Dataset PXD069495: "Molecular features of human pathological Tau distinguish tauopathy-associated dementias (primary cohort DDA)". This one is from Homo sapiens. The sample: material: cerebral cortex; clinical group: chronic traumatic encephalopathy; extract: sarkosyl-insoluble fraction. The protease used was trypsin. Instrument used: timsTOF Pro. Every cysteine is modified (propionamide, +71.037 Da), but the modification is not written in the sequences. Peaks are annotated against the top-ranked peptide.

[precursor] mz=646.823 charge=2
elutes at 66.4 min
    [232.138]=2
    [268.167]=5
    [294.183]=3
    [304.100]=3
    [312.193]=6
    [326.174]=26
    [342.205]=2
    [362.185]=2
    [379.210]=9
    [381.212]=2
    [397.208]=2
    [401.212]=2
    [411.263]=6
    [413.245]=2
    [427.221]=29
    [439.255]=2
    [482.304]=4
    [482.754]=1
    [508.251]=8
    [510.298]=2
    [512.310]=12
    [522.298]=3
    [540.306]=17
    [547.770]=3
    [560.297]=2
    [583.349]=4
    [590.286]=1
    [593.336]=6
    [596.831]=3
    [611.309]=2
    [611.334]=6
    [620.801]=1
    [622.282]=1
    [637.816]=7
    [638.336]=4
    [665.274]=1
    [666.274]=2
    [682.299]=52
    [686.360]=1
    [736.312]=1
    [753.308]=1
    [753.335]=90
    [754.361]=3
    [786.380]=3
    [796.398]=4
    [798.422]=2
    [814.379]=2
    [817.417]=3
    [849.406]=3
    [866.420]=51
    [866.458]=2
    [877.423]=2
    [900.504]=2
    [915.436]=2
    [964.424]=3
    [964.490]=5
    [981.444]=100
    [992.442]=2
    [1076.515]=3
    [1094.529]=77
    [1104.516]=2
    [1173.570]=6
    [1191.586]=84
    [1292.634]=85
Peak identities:
- y2 +GR, 232.138
- y3 +F, 379.210
- y4 +E, 508.251
- y5 +C, 682.299
- y6 +A, 753.335
- y7 +L, 866.420
- y8 +D, 981.444
- y9 +L, 1094.529
- y9²⁺, 547.770
- y10 +P, 1191.586
- b3 +TPL, 312.193
- b4 +D, 427.221
- b5 +L, 540.306
- b6 +A, 611.334
- y3-NH3, 362.185
- y5-NH3, 665.274
- y6-NH3, 736.312
- y8-NH3, 964.424
- y9-H2O, 1076.515
- y10-H2O, 1173.570
- b3-H2O, 294.183
- b5-H2O, 522.298
- b6-H2O, 593.336
- a5, 512.310
- a6, 583.349
- p-H2O²⁺, 637.816
- p, 1292.634
- int(PLD), 326.174
- int(LDL), 342.205
- int(PLDL), 439.255
Interpretation: TPLDLACEFGR
Match confidence: near certain
Other candidates: n/a
Calculated mass: 1291.6231 Da; Matched intensity: 89%; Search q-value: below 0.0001; Observed mass: 1291.631 Da; Stretches of unproven order: G10-R11